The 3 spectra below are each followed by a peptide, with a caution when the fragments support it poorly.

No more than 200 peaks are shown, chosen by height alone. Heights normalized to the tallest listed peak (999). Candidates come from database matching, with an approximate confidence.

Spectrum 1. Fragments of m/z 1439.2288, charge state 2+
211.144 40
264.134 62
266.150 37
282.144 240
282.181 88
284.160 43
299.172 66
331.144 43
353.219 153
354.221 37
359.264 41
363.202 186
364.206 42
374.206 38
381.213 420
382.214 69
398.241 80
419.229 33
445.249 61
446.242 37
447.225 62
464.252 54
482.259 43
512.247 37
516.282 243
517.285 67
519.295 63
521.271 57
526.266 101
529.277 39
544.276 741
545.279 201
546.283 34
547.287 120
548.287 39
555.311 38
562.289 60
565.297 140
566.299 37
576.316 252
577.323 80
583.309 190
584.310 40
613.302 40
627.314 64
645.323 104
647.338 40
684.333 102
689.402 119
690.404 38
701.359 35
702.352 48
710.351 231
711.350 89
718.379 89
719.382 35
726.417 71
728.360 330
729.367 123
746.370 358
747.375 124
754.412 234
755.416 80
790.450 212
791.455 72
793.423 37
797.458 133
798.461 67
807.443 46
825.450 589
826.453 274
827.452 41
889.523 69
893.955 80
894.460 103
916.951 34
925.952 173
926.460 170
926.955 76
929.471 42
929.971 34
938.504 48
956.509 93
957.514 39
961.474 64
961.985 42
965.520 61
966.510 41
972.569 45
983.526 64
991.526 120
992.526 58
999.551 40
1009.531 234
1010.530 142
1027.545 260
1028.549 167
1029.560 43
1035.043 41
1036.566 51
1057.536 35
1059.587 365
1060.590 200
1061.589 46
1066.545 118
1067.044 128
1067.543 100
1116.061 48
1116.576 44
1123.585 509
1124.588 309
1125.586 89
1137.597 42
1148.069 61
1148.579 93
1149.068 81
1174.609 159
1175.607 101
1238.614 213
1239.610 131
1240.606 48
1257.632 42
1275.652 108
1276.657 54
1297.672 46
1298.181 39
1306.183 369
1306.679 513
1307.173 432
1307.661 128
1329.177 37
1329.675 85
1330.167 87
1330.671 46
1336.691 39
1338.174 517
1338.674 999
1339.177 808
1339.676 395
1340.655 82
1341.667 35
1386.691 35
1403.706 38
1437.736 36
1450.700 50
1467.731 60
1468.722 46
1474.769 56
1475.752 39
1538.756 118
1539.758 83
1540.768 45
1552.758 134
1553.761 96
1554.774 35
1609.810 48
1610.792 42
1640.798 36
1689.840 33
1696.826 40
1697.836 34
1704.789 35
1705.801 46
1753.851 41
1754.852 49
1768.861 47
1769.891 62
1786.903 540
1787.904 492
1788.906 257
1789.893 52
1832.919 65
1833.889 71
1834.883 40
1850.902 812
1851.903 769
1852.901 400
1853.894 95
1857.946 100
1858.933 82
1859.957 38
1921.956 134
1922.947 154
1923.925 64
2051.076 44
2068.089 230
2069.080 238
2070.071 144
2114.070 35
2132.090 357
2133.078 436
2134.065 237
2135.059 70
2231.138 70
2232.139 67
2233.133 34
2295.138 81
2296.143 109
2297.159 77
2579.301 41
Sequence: TTPPSVYPLAPGSAAQTN(deam)SM(ox)VTLGC(cam)LVK, highly likely, 95%; alternatively TTPPSVYPLAPGSAAQ(deam)TNSM(ox)VTLGC(cam)LVK, less likely, 5%
The site of the modification is ambiguous.
Fragment ions (top candidate): int. PL at 211.144, int. PSV-H2O at 266.150, b(3)-H2O at 282.144, int. PLA at 282.181, int. PSV at 284.160, int. LGC(cam) at 331.144, y(3) at 359.264, int. YPL at 374.206, int. PPSV at 381.213, int. PPSV 13C at 382.214, int. PSVY at 447.225, int. PGSAAQ at 512.247, y(4) at 519.295, int. PPSVY at 544.276, int. PPSVY 13C at 545.279, int. PPSVY 13C2 at 546.283, a(6) at 555.311, b(6)-H2O at 565.297, b(6)-H2O 13C at 566.299, y(5) at 576.316, y(5) 13C at 577.323, b(6) at 583.309, b(6) 13C at 584.310, y(6) at 689.402, y(6) 13C at 690.404, a(7) at 718.379, a(7) 13C at 719.382, b(7)-H2O at 728.360, b(7)-H2O 13C at 729.367, b(7) at 746.370, b(7) 13C at 747.375, y(7) at 790.450, y(7) 13C at 791.455, y(8) at 889.523, y(18)-CH4SO^2 at 893.955, y(18)-CH4SO^2 13C at 894.460, y(18)-H2O^2 at 916.951, y(18)^2 at 925.952, y(18)^2 13C at 926.460, y(18)^2 13C2 at 926.955, y(19)-CH4SO^2 at 929.471, y(19)-CH4SO^2 13C at 929.971, b(9)-H2O at 938.504, b(9) at 956.509, b(9) 13C at 957.514, y(19)^2 at 961.474, a(10) at 999.551, b(10)-H2O at 1009.531, b(10)-H2O 13C at 1010.530, b(10) at 1027.545, b(10) 13C at 1028.549, b(10) 13C2 at 1029.560, y(9) at 1036.566, y(21)-H2O^2 at 1057.536, y(10)-CH4SO at 1059.587, y(10)-CH4SO 13C at 1060.590, y(10)-CH4SO 13C2 at 1061.589, y(21)^2 at 1066.545, y(21)^2 13C at 1067.044, y(21)^2 13C2 at 1067.543, y(10) at 1123.585, y(10) 13C at 1124.588, y(10) 13C2 at 1125.586, y(22)^2 at 1148.069, y(22)^2 13C at 1148.579, y(11)-CH4SO at 1174.609, y(11)-CH4SO 13C at 1175.607, y(11) at 1238.614, y(11) 13C at 1239.610, y(11) 13C2 at 1240.606, y(26)-CH4SO^2 at 1306.183, y(26)-CH4SO^2 13C at 1306.679, y(26)-CH4SO^2 13C2 at 1307.173, y(26)-H2O^2 at 1329.177, y(26)-NH3^2 at 1329.675, y(26)-NH3^2 13C at 1330.167, y(26)-NH3^2 13C2 at 1330.671, y(26)^2 at 1338.174, y(26)^2 13C at 1338.674, y(26)^2 13C2 at 1339.177, y(26)^2 13C3 at 1339.676, y(13)-NH3 at 1450.700, y(13) at 1467.731, y(13) 13C at 1468.722, y(15) at 1609.810, y(17)-CH4SO at 1689.840, y(16) at 1696.826, y(16) 13C at 1697.836, y(17) at 1753.851, b(18) at 1754.852, y(18)-CH4SO at 1786.903, y(18)-CH4SO 13C at 1787.904, y(18)-CH4SO 13C2 at 1788.906, y(18)-NH3 at 1833.889, y(18)-NH3 13C at 1834.883, y(18) at 1850.902, y(18) 13C at 1851.903, y(18) 13C2 at 1852.901, y(18) 13C3 at 1853.894, y(19)-CH4SO at 1857.946, y(19) at 1921.956, y(19) 13C at 1922.947, y(21)-H2O at 2114.070, y(21) at 2132.090, y(21) 13C at 2133.078, y(21) 13C2 at 2134.065, y(21) 13C3 at 2135.059, y(22)-CH4SO at 2231.138, y(22)-CH4SO 13C at 2232.139, y(22)-CH4SO 13C2 at 2233.133, y(22) at 2295.138, y(22) 13C at 2296.143, y(22) 13C2 at 2297.159

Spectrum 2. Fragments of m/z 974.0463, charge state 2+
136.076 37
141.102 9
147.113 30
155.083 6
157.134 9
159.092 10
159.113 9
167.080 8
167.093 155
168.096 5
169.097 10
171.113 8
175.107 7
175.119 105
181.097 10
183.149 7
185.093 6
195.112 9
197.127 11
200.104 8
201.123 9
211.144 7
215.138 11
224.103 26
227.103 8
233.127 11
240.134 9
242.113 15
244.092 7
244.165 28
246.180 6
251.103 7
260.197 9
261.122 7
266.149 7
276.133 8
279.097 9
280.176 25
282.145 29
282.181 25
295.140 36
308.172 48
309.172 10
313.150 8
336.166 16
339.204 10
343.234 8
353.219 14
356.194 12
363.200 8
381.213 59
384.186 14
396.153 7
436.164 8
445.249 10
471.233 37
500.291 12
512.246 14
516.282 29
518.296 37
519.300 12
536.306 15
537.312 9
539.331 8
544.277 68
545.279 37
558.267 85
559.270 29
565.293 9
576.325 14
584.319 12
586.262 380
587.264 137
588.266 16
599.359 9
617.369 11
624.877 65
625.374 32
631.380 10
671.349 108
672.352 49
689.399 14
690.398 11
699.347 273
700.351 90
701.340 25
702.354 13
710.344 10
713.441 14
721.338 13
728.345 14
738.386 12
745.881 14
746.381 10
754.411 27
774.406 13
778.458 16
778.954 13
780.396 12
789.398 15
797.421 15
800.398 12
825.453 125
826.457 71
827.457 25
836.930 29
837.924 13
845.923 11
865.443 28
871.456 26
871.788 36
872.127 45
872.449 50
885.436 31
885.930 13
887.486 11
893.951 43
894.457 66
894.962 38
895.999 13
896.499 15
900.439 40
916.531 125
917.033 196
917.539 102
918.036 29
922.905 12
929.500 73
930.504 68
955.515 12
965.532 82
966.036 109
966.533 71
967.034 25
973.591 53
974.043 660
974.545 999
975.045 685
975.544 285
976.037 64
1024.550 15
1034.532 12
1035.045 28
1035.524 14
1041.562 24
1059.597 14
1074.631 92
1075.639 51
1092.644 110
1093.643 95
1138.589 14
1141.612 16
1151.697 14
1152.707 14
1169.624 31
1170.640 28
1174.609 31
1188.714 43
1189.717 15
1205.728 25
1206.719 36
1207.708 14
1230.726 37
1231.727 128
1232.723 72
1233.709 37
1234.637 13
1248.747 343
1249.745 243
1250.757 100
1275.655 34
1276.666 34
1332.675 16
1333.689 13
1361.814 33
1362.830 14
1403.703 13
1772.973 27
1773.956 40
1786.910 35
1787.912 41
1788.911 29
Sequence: DYLH(cam)LPPEIVPATLRR, about even, 40%
Fragment ions: Y immonium at 136.076, y(1) at 175.119, a(2) at 251.103, b(2) at 279.097, int. YLH(cam) at 471.233, int. PPEIV at 536.306, int. PPEIV 13C at 537.312, int. PATLR at 539.331, a(4) at 558.267, a(4) 13C at 559.270, int. YLH(cam)L at 584.319, b(4) at 586.262, b(4) 13C at 587.264, b(4) 13C2 at 588.266, y(5)-NH3 at 599.359, y(11)^2 at 624.877, y(11)^2 13C at 625.374, a(5) at 671.349, a(5) 13C at 672.352, b(5) at 699.347, b(5) 13C at 700.351, y(6) at 713.441, y(13)^2 at 778.458, y(13)^2 13C at 778.954, y(15)^2 at 916.531, y(15)^2 13C at 917.033, y(15)^2 13C2 at 917.539, y(15)^2 13C3 at 918.036, parent-NH3^2 at 965.532, parent-NH3^2 13C at 966.036, parent-NH3^2 13C2 at 966.533, parent-NH3^2 13C3 at 967.034, parent^2 at 974.043, parent^2 13C at 974.545, parent^2 13C2 at 975.045, parent^2 13C3 at 975.544, y(10) at 1151.697, y(10) 13C at 1152.707, y(11)-H2O at 1230.726, y(11)-NH3 at 1231.727, y(11)-NH3 13C at 1232.723, b(10) at 1234.637, y(11) at 1248.747, y(11) 13C at 1249.745, y(11) 13C2 at 1250.757, y(12) at 1361.814, b(15) at 1772.973

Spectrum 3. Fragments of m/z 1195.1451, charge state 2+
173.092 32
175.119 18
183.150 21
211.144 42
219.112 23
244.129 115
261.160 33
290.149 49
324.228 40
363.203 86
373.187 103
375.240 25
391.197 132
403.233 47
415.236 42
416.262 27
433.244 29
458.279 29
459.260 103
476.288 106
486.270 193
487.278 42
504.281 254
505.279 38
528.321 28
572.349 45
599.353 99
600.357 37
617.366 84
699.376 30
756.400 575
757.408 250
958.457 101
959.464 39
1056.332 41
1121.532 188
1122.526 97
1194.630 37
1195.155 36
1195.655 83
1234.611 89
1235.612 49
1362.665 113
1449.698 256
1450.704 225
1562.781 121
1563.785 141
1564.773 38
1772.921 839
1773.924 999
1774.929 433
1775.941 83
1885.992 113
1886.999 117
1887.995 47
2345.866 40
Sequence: TAAFLLPILSQIYSDGPGE(cam)ALR, less likely, 35%
Fragment ions: b(2) at 173.092, y(1) at 175.119, int. LP-CO at 183.150, int. LP at 211.144, int. AF at 219.112, b(3) at 244.129, int. FL at 261.160, int. AAF at 290.149, int. LLP at 324.228, a(4) at 363.203, b(4)-H2O at 373.187, b(4) at 391.197, int. AAFL at 403.233, a(5) at 476.288, b(5)-H2O at 486.270, b(5)-H2O 13C at 487.278, b(5) at 504.281, b(5) 13C at 505.279, b(6)-H2O at 599.353, b(6)-H2O 13C at 600.357, b(6) at 617.366, y(6) at 699.376, y(7) at 756.400, y(7) 13C at 757.408, y(9) at 958.457, y(9) 13C at 959.464, y(10) at 1121.532, y(10) 13C at 1122.526, y(11) at 1234.611, y(11) 13C at 1235.612, y(12) at 1362.665, y(13) at 1449.698, y(13) 13C at 1450.704, y(14) at 1562.781, y(14) 13C at 1563.785, y(16) at 1772.921, y(16) 13C at 1773.924, y(16) 13C2 at 1774.929, y(16) 13C3 at 1775.941, y(17) at 1885.992, y(17) 13C at 1886.999, y(17) 13C2 at 1887.995

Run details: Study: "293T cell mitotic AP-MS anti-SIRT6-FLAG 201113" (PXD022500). Sampled organism(s): Homo sapiens. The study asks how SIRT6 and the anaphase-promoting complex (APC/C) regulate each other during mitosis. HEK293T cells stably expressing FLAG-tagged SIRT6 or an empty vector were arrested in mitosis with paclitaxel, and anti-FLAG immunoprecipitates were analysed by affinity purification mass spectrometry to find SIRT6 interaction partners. Proteolysis: trypsin. Which instrument and fragmentation? Q Exactive HF and HCD.